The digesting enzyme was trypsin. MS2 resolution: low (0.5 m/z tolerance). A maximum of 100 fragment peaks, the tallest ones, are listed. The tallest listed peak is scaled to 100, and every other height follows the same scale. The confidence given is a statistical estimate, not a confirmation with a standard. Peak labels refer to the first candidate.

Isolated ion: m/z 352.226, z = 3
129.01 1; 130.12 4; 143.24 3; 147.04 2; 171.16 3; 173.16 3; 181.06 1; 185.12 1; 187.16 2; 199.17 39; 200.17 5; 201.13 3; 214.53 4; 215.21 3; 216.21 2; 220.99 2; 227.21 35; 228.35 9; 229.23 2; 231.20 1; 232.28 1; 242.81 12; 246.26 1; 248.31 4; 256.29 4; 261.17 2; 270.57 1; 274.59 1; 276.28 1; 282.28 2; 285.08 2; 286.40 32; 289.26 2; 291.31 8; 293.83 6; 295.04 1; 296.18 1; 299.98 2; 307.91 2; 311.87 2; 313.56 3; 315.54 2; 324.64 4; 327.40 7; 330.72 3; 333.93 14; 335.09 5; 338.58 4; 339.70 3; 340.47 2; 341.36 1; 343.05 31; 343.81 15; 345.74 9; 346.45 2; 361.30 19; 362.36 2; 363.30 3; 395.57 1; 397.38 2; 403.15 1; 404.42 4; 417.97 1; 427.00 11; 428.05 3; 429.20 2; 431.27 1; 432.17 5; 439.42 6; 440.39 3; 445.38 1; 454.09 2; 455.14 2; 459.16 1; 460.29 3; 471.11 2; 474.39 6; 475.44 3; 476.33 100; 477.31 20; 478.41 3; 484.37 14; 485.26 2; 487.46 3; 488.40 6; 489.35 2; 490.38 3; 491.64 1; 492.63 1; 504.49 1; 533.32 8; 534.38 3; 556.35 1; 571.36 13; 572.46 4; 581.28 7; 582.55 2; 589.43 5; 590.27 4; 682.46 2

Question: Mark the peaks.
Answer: y5 2+ = 286.40; y3 = 361.30; b4 = 484.37; y5 = 571.36; b4 2+ = 242.81; b5 2+ = 291.31; y4 = 474.39; y5 isotope = 572.46; b2 = 256.29; y3 isotope = 362.36; b4 isotope = 485.26

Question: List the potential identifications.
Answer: RVVEPLITK (98%)

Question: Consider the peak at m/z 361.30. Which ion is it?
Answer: m/z 361.30 is due to y3, that is, the last 3 residues (ITK), charge 1+.

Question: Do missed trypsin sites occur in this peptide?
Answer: Missed cleavage count: 1; located after R1.

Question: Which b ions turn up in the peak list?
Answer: b2, b4 and b5.